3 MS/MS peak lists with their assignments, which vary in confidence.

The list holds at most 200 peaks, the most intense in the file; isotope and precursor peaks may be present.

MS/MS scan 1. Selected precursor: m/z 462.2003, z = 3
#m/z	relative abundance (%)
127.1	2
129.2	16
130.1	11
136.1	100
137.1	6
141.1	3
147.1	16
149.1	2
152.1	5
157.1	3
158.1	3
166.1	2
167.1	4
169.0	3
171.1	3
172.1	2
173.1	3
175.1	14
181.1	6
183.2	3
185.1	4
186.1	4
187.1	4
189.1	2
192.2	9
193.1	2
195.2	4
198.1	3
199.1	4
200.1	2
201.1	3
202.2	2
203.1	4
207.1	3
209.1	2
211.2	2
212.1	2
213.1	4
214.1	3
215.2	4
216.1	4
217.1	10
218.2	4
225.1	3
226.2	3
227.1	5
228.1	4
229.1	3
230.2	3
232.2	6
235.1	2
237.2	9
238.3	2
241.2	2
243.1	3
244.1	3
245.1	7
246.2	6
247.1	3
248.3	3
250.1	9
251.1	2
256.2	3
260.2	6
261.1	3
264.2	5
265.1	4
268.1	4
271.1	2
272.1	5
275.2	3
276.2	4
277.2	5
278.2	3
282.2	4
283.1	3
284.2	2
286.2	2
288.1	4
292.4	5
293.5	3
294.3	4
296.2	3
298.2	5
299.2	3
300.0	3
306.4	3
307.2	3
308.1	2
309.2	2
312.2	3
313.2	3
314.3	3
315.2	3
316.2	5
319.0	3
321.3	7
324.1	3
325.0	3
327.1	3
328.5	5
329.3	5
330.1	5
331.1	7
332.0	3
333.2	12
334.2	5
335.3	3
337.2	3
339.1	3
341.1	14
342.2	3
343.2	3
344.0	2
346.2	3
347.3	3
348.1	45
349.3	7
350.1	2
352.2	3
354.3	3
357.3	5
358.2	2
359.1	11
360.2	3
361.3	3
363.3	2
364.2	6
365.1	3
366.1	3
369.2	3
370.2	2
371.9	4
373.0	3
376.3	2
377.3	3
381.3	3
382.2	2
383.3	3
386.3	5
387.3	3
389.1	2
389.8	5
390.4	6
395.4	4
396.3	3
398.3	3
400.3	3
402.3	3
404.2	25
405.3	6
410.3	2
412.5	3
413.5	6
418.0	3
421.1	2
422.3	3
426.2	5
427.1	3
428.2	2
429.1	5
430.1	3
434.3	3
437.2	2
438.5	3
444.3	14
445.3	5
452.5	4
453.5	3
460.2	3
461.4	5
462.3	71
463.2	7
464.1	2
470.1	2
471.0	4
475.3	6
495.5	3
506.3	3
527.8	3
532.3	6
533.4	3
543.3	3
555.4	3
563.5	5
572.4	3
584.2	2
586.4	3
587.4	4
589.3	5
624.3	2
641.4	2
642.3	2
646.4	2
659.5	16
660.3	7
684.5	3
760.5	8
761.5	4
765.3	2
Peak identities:
175.1,y(1)
333.2,y(3)
404.2,y(4)
405.3,y(4) 13C
Rank 1: GSET(+79.97)LGGGGGGAAGTR
Posterior probability: 60%
Not ruled out: GS(+79.97)ETLGGGGGGAAGTR [35%]
Observed mass: 1383.579 Da

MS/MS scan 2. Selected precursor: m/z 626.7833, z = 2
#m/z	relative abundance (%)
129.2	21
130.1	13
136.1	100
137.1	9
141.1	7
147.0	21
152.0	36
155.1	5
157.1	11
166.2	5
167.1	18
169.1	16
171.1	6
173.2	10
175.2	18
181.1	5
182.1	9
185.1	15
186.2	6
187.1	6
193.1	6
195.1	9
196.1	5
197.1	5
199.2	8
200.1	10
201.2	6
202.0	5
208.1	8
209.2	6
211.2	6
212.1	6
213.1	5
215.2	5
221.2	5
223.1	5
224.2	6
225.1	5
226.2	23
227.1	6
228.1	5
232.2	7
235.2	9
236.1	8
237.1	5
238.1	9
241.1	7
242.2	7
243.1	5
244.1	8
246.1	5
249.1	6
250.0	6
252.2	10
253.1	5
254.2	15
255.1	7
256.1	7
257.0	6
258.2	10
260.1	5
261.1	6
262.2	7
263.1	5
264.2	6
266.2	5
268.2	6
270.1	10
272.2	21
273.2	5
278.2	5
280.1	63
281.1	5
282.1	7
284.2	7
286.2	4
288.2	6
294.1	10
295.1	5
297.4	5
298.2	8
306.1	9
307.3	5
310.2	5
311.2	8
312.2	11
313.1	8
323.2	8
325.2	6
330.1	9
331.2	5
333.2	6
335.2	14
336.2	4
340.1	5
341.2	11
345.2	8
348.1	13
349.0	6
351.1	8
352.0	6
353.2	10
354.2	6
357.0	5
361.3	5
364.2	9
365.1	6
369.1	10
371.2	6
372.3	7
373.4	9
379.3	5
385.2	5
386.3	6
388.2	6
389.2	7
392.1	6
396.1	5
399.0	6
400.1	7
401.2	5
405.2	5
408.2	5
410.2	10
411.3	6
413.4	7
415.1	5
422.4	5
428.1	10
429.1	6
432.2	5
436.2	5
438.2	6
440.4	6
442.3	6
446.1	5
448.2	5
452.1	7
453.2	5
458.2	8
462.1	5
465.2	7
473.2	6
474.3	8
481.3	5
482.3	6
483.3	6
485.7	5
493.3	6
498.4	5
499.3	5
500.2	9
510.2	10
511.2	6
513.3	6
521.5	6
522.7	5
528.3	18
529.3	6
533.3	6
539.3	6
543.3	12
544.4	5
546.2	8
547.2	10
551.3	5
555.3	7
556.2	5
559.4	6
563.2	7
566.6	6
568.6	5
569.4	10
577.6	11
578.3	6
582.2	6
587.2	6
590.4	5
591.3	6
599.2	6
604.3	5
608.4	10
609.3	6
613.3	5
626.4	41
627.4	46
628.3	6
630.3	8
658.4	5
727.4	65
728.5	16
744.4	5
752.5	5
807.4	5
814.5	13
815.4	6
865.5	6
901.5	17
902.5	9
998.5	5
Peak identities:
175.2,y(1)
232.2,y(2)
345.2,y(3)
543.3,y(5)
630.3,y(6)
727.4,y(7)
364.2,y(7)(2+)
814.5,y(8)
901.5,y(9)
807.4,b(8)
254.2,b(3)-H3PO4
341.2,b(4)-H3PO4
428.1,b(5)-H3PO4
157.1,b(2)-H3PO4 or y(1)-H2O
544.4,y(5) 13C
728.5,y(7) 13C
815.4,y(8) 13C
902.5,y(9) 13C
Rank 1: SS(+79.97)PSSPSPTLGR
Posterior probability: 75%
Not ruled out: S(+79.97)SPSSPSPTLGR [20%]
Observed mass: 1251.552 Da

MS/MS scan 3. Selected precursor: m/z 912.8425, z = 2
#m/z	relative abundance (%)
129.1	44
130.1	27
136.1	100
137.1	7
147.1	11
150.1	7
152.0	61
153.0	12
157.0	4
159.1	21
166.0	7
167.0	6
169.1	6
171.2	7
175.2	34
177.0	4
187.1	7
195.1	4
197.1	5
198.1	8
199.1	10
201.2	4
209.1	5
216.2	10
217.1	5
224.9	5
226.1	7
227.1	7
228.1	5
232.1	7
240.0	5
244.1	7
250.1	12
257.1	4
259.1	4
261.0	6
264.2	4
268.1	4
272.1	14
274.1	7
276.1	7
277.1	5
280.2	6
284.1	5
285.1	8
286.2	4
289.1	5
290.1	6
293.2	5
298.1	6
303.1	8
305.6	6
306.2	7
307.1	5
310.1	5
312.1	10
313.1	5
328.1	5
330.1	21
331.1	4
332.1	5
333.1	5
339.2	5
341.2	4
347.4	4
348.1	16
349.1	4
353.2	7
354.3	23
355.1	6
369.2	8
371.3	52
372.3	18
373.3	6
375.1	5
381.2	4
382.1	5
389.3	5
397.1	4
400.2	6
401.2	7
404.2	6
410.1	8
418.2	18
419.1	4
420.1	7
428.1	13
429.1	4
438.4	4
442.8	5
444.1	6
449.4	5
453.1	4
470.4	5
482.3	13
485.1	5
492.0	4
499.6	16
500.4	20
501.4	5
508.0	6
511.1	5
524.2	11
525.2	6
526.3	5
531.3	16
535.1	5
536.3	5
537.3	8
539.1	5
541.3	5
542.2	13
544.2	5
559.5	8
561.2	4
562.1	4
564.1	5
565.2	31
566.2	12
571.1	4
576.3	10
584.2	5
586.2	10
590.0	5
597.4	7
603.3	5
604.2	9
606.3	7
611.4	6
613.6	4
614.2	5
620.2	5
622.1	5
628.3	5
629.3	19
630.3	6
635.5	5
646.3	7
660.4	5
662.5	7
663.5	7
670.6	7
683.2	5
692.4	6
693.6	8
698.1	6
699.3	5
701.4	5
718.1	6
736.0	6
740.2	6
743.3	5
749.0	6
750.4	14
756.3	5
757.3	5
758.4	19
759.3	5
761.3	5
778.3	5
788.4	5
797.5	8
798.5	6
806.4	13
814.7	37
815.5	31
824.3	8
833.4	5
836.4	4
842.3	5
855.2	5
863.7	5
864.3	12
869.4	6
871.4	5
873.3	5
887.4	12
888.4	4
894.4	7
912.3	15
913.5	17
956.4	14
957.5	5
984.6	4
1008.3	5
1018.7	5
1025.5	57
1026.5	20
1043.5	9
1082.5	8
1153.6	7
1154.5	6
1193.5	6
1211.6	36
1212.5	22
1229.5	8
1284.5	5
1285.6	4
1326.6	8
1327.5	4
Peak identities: no ion series assigned
Rank 1: unidentified
Observed mass: 1823.670 Da

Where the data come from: Species of origin: Mus musculus. Instrument: Orbitrap Fusion Lumos. Fragment tolerance: 0.5 m/z.